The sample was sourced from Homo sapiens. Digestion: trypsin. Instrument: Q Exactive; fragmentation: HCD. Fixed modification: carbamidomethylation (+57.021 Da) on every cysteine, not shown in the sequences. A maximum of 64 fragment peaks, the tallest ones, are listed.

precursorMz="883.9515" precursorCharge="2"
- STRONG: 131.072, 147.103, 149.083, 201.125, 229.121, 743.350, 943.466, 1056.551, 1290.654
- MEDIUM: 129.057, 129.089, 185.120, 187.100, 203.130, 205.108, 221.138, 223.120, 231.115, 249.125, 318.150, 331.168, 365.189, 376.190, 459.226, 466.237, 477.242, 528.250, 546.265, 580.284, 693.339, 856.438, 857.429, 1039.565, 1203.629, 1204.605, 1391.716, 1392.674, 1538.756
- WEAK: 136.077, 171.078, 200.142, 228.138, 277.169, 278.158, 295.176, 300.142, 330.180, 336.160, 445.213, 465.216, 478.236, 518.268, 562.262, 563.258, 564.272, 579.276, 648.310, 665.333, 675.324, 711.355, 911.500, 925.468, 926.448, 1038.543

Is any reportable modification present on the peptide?
Nope.

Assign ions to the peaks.
y2 278.16, y3 365.19, y4 466.24, y5 580.28, y6 743.35, y7 856.44, y8 943.47, y9 1056.55, y10 1203.63, y11 1290.65, y12 1391.72, y13 1538.76, b2 229.12, b3 376.19, b4 477.24, b5 564.27, b6 711.36, y5-H2O 562.26, y5-NH3 563.26, y8-H2O 925.47, y8-NH3 926.45, y9-H2O 1038.54, b4-H2O 459.23, b5-H2O 546.27, b6-H2O 693.34, a2 201.13, int(FT-H2O) 231.12, int(FT) 249.13, int(FTS-H2O) 318.15, int(FTS) 336.16, int(SLYN) 478.24, immonium Y 136.08

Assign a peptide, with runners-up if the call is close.
- DLFTSFISLYNTSMK (very strong)

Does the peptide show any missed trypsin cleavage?
None were missed.